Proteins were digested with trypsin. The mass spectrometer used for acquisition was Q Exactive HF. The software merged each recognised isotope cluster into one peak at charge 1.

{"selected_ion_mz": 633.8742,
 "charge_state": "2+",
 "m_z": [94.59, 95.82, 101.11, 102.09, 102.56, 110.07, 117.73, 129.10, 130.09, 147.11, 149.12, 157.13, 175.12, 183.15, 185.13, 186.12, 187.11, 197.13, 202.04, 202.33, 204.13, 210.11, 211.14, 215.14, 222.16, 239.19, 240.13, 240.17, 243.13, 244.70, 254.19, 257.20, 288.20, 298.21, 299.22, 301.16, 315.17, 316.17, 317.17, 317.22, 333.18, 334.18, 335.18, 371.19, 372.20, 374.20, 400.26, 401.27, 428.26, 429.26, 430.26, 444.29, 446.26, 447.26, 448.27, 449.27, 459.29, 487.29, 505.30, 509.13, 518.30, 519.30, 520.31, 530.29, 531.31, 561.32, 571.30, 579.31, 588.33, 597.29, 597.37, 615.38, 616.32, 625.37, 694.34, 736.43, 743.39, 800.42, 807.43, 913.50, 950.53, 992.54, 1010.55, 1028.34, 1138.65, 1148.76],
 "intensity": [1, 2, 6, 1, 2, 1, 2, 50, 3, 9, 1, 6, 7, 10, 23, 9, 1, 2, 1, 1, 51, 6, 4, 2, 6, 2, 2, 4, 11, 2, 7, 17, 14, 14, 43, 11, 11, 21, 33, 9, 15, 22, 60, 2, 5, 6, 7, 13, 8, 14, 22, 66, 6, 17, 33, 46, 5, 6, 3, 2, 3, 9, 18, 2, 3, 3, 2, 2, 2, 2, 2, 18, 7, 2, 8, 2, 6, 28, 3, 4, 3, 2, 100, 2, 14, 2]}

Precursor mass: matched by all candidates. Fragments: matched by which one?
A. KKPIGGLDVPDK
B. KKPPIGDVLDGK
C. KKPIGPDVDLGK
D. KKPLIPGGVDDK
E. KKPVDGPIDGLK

C.

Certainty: very high
Ions assigned: a1 = 101.11, y1-H2O = 129.10, y1-NH3 = 130.09, y1 = 147.11, y2-H2O = 186.12, y2-NH3 = 187.11, y2 = 204.13, b2-H2O = 239.19, b2-NH3 = 240.17, b2 = 257.20, y3 = 317.22, y7++ = 372.20, y5 = 531.31, y11-NH3++ = 561.32, PIGPDV internal = 579.31, PDVDLG internal = 597.29, precursor-NH3++ = 625.37, b7 = 736.43, y7 = 743.39, y8 = 800.42, y9 = 913.50, b9 = 950.53, y10-H2O = 992.54, y10 = 1010.55, y11 = 1138.65